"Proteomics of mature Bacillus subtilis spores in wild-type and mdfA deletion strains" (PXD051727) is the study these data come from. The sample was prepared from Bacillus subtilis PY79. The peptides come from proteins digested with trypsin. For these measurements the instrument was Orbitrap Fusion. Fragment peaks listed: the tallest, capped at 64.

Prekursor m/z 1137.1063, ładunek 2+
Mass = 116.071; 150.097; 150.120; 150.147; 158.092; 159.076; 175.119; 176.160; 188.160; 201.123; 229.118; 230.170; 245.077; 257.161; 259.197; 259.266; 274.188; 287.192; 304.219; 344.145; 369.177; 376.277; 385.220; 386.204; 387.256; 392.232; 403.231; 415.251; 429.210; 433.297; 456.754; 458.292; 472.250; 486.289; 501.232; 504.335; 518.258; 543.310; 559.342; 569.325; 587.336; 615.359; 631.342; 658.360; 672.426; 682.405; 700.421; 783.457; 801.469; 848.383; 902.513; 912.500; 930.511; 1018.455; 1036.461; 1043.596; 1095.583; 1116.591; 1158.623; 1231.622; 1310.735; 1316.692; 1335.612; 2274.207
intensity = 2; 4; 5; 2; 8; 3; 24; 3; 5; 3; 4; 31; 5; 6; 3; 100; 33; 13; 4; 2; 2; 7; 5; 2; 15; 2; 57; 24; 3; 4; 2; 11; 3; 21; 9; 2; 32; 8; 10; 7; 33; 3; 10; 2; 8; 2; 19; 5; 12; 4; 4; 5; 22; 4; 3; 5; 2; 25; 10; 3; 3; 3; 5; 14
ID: (+229.16)-GQATITEIDGTVVEINEVR
Posterior probability: 99%
Matched intensity: 59% | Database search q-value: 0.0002 | Protein: DNA-directed RNA polymerase subunit beta' (rpoC, P37871) | Protein positions: 967-985 | Organism: Bacillus subtilis | Order not shown by the fragments: G10-T11, V12-N16
Assigned peaks: y1+ 175.119, y2+ 274.188, y3+ 403.231, b1+ 287.192, b2+ 415.251, b3+ 486.289, b4+ 587.336, b5+ 700.421, b6+ 801.469, b7+ 930.511, b8+ 1043.596, b9+ 1158.623, b11+ 1316.692, y1-NH3+ 158.092, y2-NH3+ 257.161, y3-H2O+ 385.220, y3-NH3+ 386.204, b4-H2O+ 569.325, b5-H2O+ 682.405, b6-H2O+ 783.457, b7-H2O+ 912.500, a1+ 259.197, a2+ 387.256, a3+ 458.292, a4+ 559.342, a5+ 672.426, a7+ 902.513, internal-GT 159.076, internal-TV 201.123, internal-ID 229.118, tag ion 230.170